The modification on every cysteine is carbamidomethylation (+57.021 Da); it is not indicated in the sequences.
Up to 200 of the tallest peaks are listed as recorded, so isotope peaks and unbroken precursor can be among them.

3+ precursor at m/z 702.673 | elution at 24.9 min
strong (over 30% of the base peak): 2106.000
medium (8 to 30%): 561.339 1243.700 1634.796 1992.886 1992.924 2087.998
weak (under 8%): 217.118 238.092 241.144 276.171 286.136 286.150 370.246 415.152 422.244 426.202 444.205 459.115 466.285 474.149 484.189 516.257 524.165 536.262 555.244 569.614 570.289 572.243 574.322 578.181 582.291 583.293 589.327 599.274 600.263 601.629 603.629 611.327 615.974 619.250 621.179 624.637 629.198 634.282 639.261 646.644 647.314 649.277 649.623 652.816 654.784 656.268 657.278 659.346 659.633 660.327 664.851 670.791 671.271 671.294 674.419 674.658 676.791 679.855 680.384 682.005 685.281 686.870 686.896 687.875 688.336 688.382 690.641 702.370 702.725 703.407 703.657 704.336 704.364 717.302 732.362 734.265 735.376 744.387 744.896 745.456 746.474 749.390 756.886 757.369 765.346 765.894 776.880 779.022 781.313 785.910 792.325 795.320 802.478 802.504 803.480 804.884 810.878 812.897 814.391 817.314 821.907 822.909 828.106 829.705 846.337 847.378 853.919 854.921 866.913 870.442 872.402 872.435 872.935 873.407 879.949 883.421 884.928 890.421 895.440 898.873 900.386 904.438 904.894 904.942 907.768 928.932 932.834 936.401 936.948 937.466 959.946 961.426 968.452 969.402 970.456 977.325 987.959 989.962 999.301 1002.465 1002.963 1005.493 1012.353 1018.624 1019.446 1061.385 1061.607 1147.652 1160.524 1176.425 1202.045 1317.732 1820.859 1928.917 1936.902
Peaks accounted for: y2 at 276.17, b3 at 286.14, int(KGAI) at 370.25, b6-64 at 555.24, y5 at 561.34, int(PESKGA) at 570.29, b6 at 619.25, y6 at 674.42, y13(2+) at 686.87, b7 at 734.27, y14-18(2+) at 735.38, y14(2+) at 744.39, y7 at 745.46, y8 at 802.48, y8 iso1 at 803.48, y18-17(2+) at 959.95, y18(2+) at 968.45, y19-18(2+) at 987.96, b11 at 1176.43, y12 at 1243.70, y15 at 1634.80, y17 at 1820.86, y19-64 at 1928.92, y19 at 1992.92, precursor at 2106.00
Assignment: LGDGEM[Oxidation]DEPESKGAITIATR
Estimated probability: 99%
Elemental formula: C86H144N24O35S
Share of listed intensity explained: 45%
Backbone bonds with an ion: 13 of 19
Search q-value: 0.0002
Protein match: Pyruvate dehydrogenase E1 component (aceE, P0AFG9)
Protein positions: 229-248
Precursor neutral mass: 2104.997 Da

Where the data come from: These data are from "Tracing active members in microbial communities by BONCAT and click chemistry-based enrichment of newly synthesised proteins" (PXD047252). The study's record names Saccharomyces cerevisiae and Escherichia coli str. K-12 substr. W3110. Sample conditions: extract: newly synthesised protein eluate (amino acid-blocked streptavidin beads). The peptides result from digestion with trypsin. The measurements were made on Bruker Daltonics timsTOF series.